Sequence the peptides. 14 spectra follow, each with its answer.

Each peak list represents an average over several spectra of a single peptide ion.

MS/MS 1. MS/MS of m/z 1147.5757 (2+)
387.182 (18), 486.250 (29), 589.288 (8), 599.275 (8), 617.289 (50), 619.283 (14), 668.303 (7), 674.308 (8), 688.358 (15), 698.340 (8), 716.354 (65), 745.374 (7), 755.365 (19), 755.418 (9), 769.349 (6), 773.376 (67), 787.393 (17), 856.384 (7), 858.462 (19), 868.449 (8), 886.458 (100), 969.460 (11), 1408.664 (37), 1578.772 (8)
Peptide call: SGLEVMVGIPNDLLSTMATSMK 99%
Peaks accounted for:
387.182 18 b4
486.250 29 b5
589.288 8 a6
599.275 8 ?
617.289 50 b6
619.283 14 ?
668.303 7 y6
674.308 8 ?
688.358 15 a7
698.340 8 b7-18
716.354 65 b7
745.374 7 a8
755.365 19 b8-18
755.418 9 ?
769.349 6 y7
773.376 67 b8
787.393 17 ?
856.384 7 y8
858.462 19 a9
868.449 8 b9-18
886.458 100 b9
969.460 11 y9
1408.664 37 y13
1578.772 8 y15

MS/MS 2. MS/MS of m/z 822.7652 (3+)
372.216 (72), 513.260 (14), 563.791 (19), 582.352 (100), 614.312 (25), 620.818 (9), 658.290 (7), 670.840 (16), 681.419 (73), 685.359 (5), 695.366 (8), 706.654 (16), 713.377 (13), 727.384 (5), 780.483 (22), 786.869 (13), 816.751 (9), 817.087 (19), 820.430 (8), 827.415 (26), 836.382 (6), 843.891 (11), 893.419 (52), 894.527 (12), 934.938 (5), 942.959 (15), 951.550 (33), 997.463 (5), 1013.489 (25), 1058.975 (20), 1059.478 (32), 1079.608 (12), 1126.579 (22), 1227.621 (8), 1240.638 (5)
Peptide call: SPTQVSLNWLTC(+57.02)QGNVVPIPGAK 98%
Peaks accounted for:
372.216 72 y4
513.260 14 b5
563.791 19 ?
582.352 100 y6
614.312 25 ?
620.818 9 ?
658.290 7 ?
670.840 16 y13^2
681.419 73 y7
685.359 5 ?
695.366 8 b7-18
706.654 16 ?
713.377 13 b7
727.384 5 y14^2
780.483 22 y8
786.869 13 ?
816.751 9 prec-18^3
817.087 19 prec-17^3
820.430 8 y15^2
827.415 26 b8
836.382 6 ?
843.891 11 ?
893.419 52 ?
894.527 12 y9
934.938 5 ?
942.959 15 ?
951.550 33 y10
997.463 5 ?
1013.489 25 b9
1058.975 20 ?
1059.478 32 ?
1079.608 12 y11
1126.579 22 b10
1227.621 8 b11
1240.638 5 ?

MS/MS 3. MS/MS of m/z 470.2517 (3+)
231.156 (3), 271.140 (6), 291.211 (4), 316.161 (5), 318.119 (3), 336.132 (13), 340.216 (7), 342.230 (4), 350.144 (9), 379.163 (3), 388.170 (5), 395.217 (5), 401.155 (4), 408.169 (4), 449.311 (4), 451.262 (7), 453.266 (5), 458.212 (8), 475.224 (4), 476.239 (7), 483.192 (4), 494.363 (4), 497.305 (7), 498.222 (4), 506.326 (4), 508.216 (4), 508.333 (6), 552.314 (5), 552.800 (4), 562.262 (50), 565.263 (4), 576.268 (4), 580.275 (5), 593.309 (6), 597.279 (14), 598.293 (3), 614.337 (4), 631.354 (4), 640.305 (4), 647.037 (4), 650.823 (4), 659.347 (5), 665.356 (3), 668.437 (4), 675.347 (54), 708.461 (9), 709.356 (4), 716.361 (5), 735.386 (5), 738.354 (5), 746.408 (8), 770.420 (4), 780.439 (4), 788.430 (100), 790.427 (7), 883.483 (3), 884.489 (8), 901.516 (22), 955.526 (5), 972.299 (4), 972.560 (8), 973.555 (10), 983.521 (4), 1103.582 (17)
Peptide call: TGFMAILLSHYR 99%
Peaks accounted for:
231.156 3 ?
271.140 6 ?
291.211 4 ?
316.161 5 MAI internal
318.119 3 ?
336.132 13 GFM internal
340.216 7 ?
342.230 4 ?
350.144 9 FMA internal
379.163 3 ?
388.170 5 ?
395.217 5 ?
401.155 4 ?
408.169 4 ?
449.311 4 ?
451.262 7 y7^2
453.266 5 ?
458.212 8 y3-17
475.224 4 y3
476.239 7 ?
483.192 4 ?
494.363 4 ?
497.305 7 ?
498.222 4 ?
506.326 4 ?
508.216 4 b5
508.333 6 ?
552.314 5 ?
552.800 4 ?
562.262 50 y4
565.263 4 ?
576.268 4 ?
580.275 5 ?
593.309 6 ?
597.279 14 ?
598.293 3 ?
614.337 4 ?
631.354 4 ?
640.305 4 ?
647.037 4 ?
650.823 4 ?
659.347 5 ?
665.356 3 ?
668.437 4 ?
675.347 54 y5
708.461 9 ?
709.356 4 ?
716.361 5 b7-18
735.386 5 ?
738.354 5 ?
746.408 8 ?
770.420 4 y6-18
780.439 4 ?
788.430 100 y6
790.427 7 ?
883.483 3 y7-18
884.489 8 y7-17
901.516 22 y7
955.526 5 y8-17
972.299 4 ?
972.560 8 y8
973.555 10 y8 M+1
983.521 4 ?
1103.582 17 y9

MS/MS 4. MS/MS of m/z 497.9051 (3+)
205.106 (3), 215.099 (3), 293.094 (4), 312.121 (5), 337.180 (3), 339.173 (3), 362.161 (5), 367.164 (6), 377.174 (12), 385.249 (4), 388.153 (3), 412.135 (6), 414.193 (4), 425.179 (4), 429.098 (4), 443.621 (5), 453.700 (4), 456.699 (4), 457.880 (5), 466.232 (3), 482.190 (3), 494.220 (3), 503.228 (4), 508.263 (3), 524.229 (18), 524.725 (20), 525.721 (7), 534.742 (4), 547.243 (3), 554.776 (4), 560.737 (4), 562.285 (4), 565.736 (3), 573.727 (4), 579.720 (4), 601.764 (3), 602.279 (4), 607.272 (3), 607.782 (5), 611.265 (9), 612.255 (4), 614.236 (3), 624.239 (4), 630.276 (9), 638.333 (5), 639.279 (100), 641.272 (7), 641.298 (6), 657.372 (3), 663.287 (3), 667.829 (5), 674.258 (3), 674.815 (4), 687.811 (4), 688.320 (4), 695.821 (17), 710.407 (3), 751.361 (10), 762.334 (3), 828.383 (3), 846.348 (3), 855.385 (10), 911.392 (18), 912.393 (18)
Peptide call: TLGTAHC(+57.02)NLFSDR 99%
Peaks accounted for:
205.106 3 ?
215.099 3 ?
293.094 4 ?
312.121 5 ?
337.180 3 ?
339.173 3 ?
362.161 5 b7-18^2
367.164 6 GTAH internal
377.174 12 y3
385.249 4 ?
388.153 3 C(+57.02)NL internal
412.135 6 HC(+57.02)N internal
414.193 4 ?
425.179 4 ?
429.098 4 ?
443.621 5 ?
453.700 4 ?
456.699 4 ?
457.880 5 ?
466.232 3 ?
482.190 3 ?
494.220 3 ?
503.228 4 ?
508.263 3 ?
524.229 18 y4
524.725 20 y8^2
525.721 7 ?
534.742 4 ?
547.243 3 ?
554.776 4 ?
560.737 4 ?
562.285 4 ?
565.736 3 ?
573.727 4 ?
579.720 4 ?
601.764 3 b11^2
602.279 4 ?
607.272 3 ?
607.782 5 ?
611.265 9 ?
612.255 4 ?
614.236 3 ?
624.239 4 ?
630.276 9 y11-18^2
638.333 5 ?
639.279 100 y11^2
641.272 7 ?
641.298 6 ?
657.372 3 ?
663.287 3 ?
667.829 5 ?
674.258 3 ?
674.815 4 ?
687.811 4 ?
688.320 4 ?
695.821 17 y12^2
710.407 3 ?
751.361 10 y6
762.334 3 ?
828.383 3 ?
846.348 3 ?
855.385 10 b8
911.392 18 y7
912.393 18 y7 M+1

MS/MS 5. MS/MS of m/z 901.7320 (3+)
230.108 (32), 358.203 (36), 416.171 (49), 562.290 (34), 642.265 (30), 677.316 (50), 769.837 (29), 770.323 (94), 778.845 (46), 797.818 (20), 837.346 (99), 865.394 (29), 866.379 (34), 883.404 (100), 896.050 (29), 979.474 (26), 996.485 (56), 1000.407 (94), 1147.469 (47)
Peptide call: QTDAPEQILNTC(+57.02)NAFYC(+57.02)DGFKPN 99%
Peaks accounted for:
230.108 32 b2
358.203 36 y3
416.171 49 b4
562.290 34 y5
642.265 30 b6
677.316 50 y6
769.837 29 ?
770.323 94 b7
778.845 46 ?
797.818 20 ?
837.346 99 y7
865.394 29 b8-18
866.379 34 b8-17
883.404 100 b8
896.050 29 prec-17^3
979.474 26 ?
996.485 56 b9
1000.407 94 y8
1147.469 47 y9

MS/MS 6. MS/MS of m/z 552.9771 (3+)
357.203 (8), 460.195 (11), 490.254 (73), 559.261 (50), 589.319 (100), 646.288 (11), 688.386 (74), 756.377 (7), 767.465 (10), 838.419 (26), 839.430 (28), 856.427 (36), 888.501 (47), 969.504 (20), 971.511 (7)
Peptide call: SDKEVPLSIVVISDR 99%
Peaks accounted for:
357.203 8 KEV internal
460.195 11 b4
490.254 73 y4
559.261 50 b5
589.319 100 y5
646.288 11 ?
688.386 74 y6
756.377 7 ?
767.465 10 ?
838.419 26 b8-18
839.430 28 ?
856.427 36 b8
888.501 47 y8
969.504 20 b9
971.511 7 ?

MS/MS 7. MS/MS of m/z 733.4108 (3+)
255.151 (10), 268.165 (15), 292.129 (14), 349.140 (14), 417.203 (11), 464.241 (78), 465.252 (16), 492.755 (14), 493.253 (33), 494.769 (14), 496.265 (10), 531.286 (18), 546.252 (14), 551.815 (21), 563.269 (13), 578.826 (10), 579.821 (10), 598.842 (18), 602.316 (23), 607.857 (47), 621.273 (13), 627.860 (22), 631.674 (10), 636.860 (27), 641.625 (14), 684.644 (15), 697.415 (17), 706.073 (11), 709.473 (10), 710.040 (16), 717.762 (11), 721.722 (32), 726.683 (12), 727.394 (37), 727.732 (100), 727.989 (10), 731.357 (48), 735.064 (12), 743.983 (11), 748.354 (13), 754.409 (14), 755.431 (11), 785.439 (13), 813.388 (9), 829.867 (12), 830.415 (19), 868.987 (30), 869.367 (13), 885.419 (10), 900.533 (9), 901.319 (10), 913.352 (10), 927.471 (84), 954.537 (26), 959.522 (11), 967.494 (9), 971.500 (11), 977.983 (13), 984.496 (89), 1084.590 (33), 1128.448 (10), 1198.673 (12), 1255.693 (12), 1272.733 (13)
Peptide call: QYGITKPLSLLGPVEADLQR 99%
Peaks accounted for:
255.151 10 ?
268.165 15 LGP internal
292.129 14 b2
349.140 14 b3
417.203 11 ?
464.241 78 y8^2
465.252 16 ?
492.755 14 y9^2
493.253 33 ?
494.769 14 b9^2
496.265 10 ?
531.286 18 y4
546.252 14 b5-17
551.815 21 ?
563.269 13 b5
578.826 10 ?
579.821 10 ?
598.842 18 b11-18^2
602.316 23 y5
607.857 47 b11^2
621.273 13 ?
627.860 22 b12-17^2
631.674 10 ?
636.860 27 ?
641.625 14 ?
684.644 15 ?
697.415 17 ?
706.073 11 ?
709.473 10 ?
710.040 16 ?
717.762 11 ?
721.722 32 ?
726.683 12 ?
727.394 37 prec-18^3
727.732 100 prec-17^3
727.989 10 ?
731.357 48 y6
735.064 12 ?
743.983 11 ?
748.354 13 ?
754.409 14 y14^2
755.431 11 ?
785.439 13 ?
813.388 9 y7-17
829.867 12 ?
830.415 19 y7
868.987 30 y16^2
869.367 13 ?
885.419 10 ?
900.533 9 ?
901.319 10 ?
913.352 10 ?
927.471 84 y8
954.537 26 ?
959.522 11 ?
967.494 9 y9-17
971.500 11 b9-17
977.983 13 ?
984.496 89 y9
1084.590 33 b10-17
1128.448 10 ?
1198.673 12 ?
1255.693 12 ?
1272.733 13 ?

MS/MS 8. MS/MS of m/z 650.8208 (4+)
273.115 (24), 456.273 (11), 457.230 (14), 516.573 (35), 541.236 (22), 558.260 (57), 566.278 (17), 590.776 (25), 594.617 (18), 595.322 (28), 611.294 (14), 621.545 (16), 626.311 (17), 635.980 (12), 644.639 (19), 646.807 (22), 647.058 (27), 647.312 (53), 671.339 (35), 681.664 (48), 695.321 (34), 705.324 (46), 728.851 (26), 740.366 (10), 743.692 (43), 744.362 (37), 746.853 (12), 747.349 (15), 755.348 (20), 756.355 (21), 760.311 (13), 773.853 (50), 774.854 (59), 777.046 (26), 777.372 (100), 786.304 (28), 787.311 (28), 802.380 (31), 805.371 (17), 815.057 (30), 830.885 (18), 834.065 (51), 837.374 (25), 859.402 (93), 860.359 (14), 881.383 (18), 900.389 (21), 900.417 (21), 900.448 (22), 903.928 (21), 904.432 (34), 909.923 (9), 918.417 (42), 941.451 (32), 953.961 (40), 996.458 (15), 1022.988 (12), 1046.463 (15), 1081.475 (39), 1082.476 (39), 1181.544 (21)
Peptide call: TGNVWHVFIHGDQLHGMLYGYR 99%
Peaks accounted for:
273.115 24 b3
456.273 11 ?
457.230 14 ?
516.573 35 ?
541.236 22 b5-17
558.260 57 b5
566.278 17 ?
590.776 25 ?
594.617 18 ?
595.322 28 ?
611.294 14 y20^4
621.545 16 ?
626.311 17 ?
635.980 12 y16^3
644.639 19 ?
646.807 22 ?
647.058 27 ?
647.312 53 ?
671.339 35 y5
681.664 48 b18^3
695.321 34 b6
705.324 46 y12^2
728.851 26 ?
740.366 10 ?
743.692 43 y18^3
744.362 37 ?
746.853 12 ?
747.349 15 ?
755.348 20 ?
756.355 21 ?
760.311 13 ?
773.853 50 y13^2
774.854 59 ?
777.046 26 ?
777.372 100 ?
786.304 28 ?
787.311 28 ?
802.380 31 y6
805.371 17 ?
815.057 30 ?
830.885 18 ?
834.065 51 ?
837.374 25 ?
859.402 93 y7
860.359 14 ?
881.383 18 ?
900.389 21 ?
900.417 21 ?
900.448 22 ?
903.928 21 y15^2
904.432 34 y15^2 M+1
909.923 9 ?
918.417 42 ?
941.451 32 b8
953.961 40 ?
996.458 15 y8
1022.988 12 ?
1046.463 15 ?
1081.475 39 ?
1082.476 39 ?
1181.544 21 ?

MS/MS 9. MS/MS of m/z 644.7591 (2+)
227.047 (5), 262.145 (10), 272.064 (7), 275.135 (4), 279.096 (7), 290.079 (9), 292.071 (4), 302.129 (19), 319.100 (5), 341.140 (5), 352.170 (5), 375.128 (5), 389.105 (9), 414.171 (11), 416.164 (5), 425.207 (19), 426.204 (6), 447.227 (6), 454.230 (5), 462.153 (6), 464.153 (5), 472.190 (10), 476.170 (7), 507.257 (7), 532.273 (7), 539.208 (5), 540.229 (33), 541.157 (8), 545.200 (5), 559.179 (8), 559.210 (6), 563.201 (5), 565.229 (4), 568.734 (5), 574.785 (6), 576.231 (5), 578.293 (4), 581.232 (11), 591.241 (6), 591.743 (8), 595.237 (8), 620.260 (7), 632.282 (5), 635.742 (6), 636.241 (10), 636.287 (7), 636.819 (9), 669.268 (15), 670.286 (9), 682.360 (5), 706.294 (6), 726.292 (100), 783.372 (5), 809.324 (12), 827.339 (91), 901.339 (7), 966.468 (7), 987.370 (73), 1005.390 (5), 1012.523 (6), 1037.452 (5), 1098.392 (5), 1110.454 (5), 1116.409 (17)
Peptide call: TAEC(+57.02)TGEDYSR 99%
Peaks accounted for:
227.047 5 ?
262.145 10 y2
272.064 7 EC(+57.02)-18 internal
275.135 4 ?
279.096 7 DY internal
290.079 9 EC(+57.02) internal
292.071 4 ?
302.129 19 b3
319.100 5 C(+57.02)TG internal
341.140 5 ?
352.170 5 ?
375.128 5 ?
389.105 9 ?
414.171 11 y7^2
416.164 5 ?
425.207 19 y3
426.204 6 y3 M+1
447.227 6 ?
454.230 5 ?
462.153 6 b4
464.153 5 ?
472.190 10 ?
476.170 7 ?
507.257 7 ?
532.273 7 ?
539.208 5 ?
540.229 33 y4
541.157 8 ?
545.200 5 b5-18
559.179 8 ?
559.210 6 ?
563.201 5 b5
565.229 4 ?
568.734 5 ?
574.785 6 ?
576.231 5 ?
578.293 4 ?
581.232 11 ?
591.241 6 ?
591.743 8 ?
595.237 8 ?
620.260 7 ?
632.282 5 ?
635.742 6 prec-18^2
636.241 10 prec-17^2
636.287 7 ?
636.819 9 ?
669.268 15 y5
670.286 9 ?
682.360 5 ?
706.294 6 ?
726.292 100 y6
783.372 5 ?
809.324 12 y7-18
827.339 91 y7
901.339 7 ?
966.468 7 ?
987.370 73 y8
1005.390 5 ?
1012.523 6 ?
1037.452 5 ?
1098.392 5 y9-18
1110.454 5 ?
1116.409 17 y9

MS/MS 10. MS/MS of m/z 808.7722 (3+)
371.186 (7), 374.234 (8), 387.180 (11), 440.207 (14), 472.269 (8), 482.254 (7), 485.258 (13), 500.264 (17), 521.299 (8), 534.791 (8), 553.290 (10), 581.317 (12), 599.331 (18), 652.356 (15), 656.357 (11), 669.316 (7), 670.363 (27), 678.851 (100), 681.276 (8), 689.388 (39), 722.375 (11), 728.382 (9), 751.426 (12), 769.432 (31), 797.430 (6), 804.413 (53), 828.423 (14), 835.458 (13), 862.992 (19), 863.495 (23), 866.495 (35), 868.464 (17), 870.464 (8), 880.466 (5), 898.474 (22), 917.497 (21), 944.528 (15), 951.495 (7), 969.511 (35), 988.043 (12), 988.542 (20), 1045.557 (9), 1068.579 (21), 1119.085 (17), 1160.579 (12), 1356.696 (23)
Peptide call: SIADIVAVEAVPVDQIDPAFVQK 99%
Peaks accounted for:
371.186 7 AVEA internal
374.234 8 y3
387.180 11 b4
440.207 14 PVDQ internal
472.269 8 a5
482.254 7 b5-18
485.258 13 ?
500.264 17 b5
521.299 8 y4
534.791 8 ?
553.290 10 PVDQI internal
581.317 12 b6-18
599.331 18 b6
652.356 15 b7-18
656.357 11 ?
669.316 7 ?
670.363 27 b7
678.851 100 y12^2
681.276 8 ?
689.388 39 y6
722.375 11 ?
728.382 9 y13^2
751.426 12 b8-18
769.432 31 b8
797.430 6 ?
804.413 53 y7
828.423 14 y15^2
835.458 13 ?
862.992 19 ?
863.495 23 ?
866.495 35 ?
868.464 17 ?
870.464 8 ?
880.466 5 b9-18
898.474 22 b9
917.497 21 y8
944.528 15 ?
951.495 7 b10-18
969.511 35 b10
988.043 12 ?
988.542 20 ?
1045.557 9 y9
1068.579 21 b11
1119.085 17 ?
1160.579 12 y10
1356.696 23 y12

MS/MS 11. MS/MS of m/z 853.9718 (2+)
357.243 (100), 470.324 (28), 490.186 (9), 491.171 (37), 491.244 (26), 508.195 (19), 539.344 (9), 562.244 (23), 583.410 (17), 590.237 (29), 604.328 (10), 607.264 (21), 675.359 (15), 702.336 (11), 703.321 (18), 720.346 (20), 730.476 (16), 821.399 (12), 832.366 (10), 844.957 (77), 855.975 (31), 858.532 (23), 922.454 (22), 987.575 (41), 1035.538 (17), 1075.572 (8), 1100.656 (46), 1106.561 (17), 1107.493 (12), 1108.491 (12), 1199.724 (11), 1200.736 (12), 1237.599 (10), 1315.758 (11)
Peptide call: QTYDVIEQFLIPLK 99%
Peaks accounted for:
357.243 100 y3
470.324 28 y4
490.186 9 b4-18
491.171 37 b4-17
491.244 26 YDVI internal
508.195 19 b4
539.344 9 ?
562.244 23 ?
583.410 17 y5
590.237 29 b5-17
604.328 10 ?
607.264 21 b5
675.359 15 ?
702.336 11 b6-18
703.321 18 b6-17
720.346 20 b6
730.476 16 y6
821.399 12 ?
832.366 10 b7-17
844.957 77 prec-18^2
855.975 31 ?
858.532 23 y7
922.454 22 ?
987.575 41 y8
1035.538 17 ?
1075.572 8 ?
1100.656 46 y9
1106.561 17 ?
1107.493 12 b9-17
1108.491 12 b9-17 M+1
1199.724 11 y10
1200.736 12 y10 M+1
1237.599 10 b10
1315.758 11 ?

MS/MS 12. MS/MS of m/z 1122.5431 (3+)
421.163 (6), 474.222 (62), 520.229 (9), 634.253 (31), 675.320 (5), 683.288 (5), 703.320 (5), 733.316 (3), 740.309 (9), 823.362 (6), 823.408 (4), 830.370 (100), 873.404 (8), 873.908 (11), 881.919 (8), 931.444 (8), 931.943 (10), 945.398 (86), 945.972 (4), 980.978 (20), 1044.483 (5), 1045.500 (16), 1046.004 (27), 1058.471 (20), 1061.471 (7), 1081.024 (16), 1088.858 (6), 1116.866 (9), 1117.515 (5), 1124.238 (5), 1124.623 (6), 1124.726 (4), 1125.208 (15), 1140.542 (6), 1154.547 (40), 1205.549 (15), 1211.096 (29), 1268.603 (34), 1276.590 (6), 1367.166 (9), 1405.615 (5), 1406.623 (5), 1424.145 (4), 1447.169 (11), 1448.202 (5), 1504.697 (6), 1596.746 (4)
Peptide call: TDGFVYGGKPPAWGETVVVEAFLDPVC(+57.02)PDSR 99%
Peaks accounted for:
421.163 6 b4
474.222 62 y4
520.229 9 b5
634.253 31 y5
675.320 5 ?
683.288 5 b6
703.320 5 y12^2
733.316 3 y6
740.309 9 b7
823.362 6 b16-18^2
823.408 4 ?
830.370 100 y7
873.404 8 b17-17^2
873.908 11 b17-17^2 M+1
881.919 8 b17^2
931.444 8 b18^2
931.943 10 b18^2 M+1
945.398 86 y8
945.972 4 ?
980.978 20 b19^2
1044.483 5 ?
1045.500 16 b20^2
1046.004 27 b20^2 M+1
1058.471 20 y9
1061.471 7 ?
1081.024 16 b21^2
1088.858 6 y30^3
1116.866 9 prec-17^3
1117.515 5 ?
1124.238 5 ?
1124.623 6 ?
1124.726 4 ?
1125.208 15 ?
1140.542 6 ?
1154.547 40 b22^2
1205.549 15 y10
1211.096 29 b23^2
1268.603 34 b24^2
1276.590 6 y11
1367.166 9 ?
1405.615 5 y12
1406.623 5 y12 M+1
1424.145 4 ?
1447.169 11 ?
1448.202 5 ?
1504.697 6 y13
1596.746 4 ?

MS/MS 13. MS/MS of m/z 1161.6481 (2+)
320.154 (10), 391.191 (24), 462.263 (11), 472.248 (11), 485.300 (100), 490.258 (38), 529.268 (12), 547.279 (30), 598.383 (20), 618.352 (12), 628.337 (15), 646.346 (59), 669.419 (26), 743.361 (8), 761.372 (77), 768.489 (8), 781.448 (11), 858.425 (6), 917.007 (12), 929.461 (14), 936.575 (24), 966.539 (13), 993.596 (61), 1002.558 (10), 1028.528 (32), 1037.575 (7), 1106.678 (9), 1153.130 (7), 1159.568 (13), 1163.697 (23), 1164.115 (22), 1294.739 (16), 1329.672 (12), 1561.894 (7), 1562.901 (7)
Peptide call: TFAAVGVDPAVMGIGPAVAIPAAVK 99%
Peaks accounted for:
320.154 10 b3
391.191 24 b4
462.263 11 a5
472.248 11 b5-18
485.300 100 y5
490.258 38 b5
529.268 12 b6-18
547.279 30 b6
598.383 20 y6
618.352 12 a7
628.337 15 b7-18
646.346 59 b7
669.419 26 y7
743.361 8 b8-18
761.372 77 b8
768.489 8 y8
781.448 11 y17^2
858.425 6 b9
917.007 12 y20^2
929.461 14 b10
936.575 24 y10
966.539 13 y21^2
993.596 61 y11
1002.558 10 ?
1028.528 32 b11
1037.575 7 y23^2
1106.678 9 y12
1153.130 7 ?
1159.568 13 b12
1163.697 23 y13
1164.115 22 ?
1294.739 16 y14
1329.672 12 b14
1561.894 7 y17
1562.901 7 y17 M+1

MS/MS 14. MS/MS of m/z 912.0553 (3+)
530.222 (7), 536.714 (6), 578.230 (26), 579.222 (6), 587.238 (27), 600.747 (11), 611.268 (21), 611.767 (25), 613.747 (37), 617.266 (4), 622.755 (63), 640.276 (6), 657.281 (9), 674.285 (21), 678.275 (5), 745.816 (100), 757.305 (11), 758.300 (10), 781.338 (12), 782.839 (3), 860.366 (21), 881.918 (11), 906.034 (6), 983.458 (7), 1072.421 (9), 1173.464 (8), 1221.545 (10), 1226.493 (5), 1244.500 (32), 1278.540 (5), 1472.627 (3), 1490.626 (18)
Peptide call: TSHETTGGWDTAPDGPYTWGYC(+57.02)FK 90%
Peaks accounted for:
530.222 7 PDGPY internal
536.714 6 b10^2
578.230 26 b11-18^2
579.222 6 ?
587.238 27 b11^2
600.747 11 ?
611.268 21 y9^2
611.767 25 y9^2 M+1
613.747 37 b12-18^2
617.266 4 y4
622.755 63 b12^2
640.276 6 ?
657.281 9 b6
674.285 21 y5
678.275 5 ?
745.816 100 y12^2
757.305 11 b15^2
758.300 10 ?
781.338 12 y13^2
782.839 3 ?
860.366 21 y6
881.918 11 ?
906.034 6 prec-18^3
983.458 7 ?
1072.421 9 b10
1173.464 8 b11
1221.545 10 ?
1226.493 5 b12-18
1244.500 32 b12
1278.540 5 y10
1472.627 3 y12-18
1490.626 18 y12

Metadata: Source organism: Zea mays. The experiment used CID for fragmentation.